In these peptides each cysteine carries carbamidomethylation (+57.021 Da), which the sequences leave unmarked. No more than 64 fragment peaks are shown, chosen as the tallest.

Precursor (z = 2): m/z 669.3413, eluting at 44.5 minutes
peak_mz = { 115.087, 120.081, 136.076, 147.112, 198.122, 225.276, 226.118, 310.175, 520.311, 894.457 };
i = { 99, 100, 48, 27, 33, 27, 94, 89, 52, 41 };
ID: FAPQSASEPIYK
Reliability: 90%
Mods: none
Chemical formula: C62H92N14O19
Calculated monoisotopic mass: 1336.6663 Da
Matched intensity: 79%
Bonds covered: 4 of 11
Measured neutral mass: 1336.668 Da
Ions assigned:
m/z 120.081: imm F
m/z 226.118: int PQ
m/z 310.175: y2
m/z 520.311: y4
m/z 136.076: imm Y
m/z 894.457: y8
m/z 198.122: int PQ-CO
m/z 147.112: y1

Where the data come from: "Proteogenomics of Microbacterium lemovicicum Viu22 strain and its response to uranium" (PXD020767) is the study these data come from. Sample origin: Microbacterium sp. LEw-1055. Conditions of this sample: strain: Viu22. The protease used was trypsin. Spectrometer: Q Exactive HF.